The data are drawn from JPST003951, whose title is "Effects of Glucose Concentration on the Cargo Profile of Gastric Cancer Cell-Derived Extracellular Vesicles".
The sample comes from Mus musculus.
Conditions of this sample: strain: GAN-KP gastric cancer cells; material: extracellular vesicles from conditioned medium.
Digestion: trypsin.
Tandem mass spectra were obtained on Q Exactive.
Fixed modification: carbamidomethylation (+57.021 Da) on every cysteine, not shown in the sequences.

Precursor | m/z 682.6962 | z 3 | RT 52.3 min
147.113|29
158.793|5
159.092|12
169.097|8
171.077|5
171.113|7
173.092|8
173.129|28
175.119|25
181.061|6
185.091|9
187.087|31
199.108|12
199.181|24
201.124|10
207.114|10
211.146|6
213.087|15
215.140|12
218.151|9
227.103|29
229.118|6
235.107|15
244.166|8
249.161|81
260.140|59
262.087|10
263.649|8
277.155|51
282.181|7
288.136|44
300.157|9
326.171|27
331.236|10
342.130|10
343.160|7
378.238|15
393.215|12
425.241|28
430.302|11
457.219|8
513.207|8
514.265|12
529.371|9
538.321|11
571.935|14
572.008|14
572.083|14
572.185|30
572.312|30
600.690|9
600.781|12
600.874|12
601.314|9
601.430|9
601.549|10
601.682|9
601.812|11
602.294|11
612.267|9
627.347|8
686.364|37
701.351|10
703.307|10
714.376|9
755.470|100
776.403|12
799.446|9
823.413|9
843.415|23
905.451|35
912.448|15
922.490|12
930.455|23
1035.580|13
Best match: TWGADVVNM[Oxidation]TTVPEVVLAK
Est. probability: 90%
Could also be: none
Theoretical neutral mass: 2045.0503 Da
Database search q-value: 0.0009
Species: Mus musculus
Observed mass: 2045.067 Da
Order taken from the database: T1-W2, G3-N8, M9-V12, P13-E14
Ion assignments:
y1 147.113
immonium W 159.092
y2-NH3 201.124
y2 218.151
a2 260.140
b2 288.136
VPE internal 326.171
y3 331.236
GADV internal 343.160
y7++ 378.238
VPEV internal 425.241
y4 430.302
b5-H2O 513.207
y5 529.371
y7 755.470
b8 843.415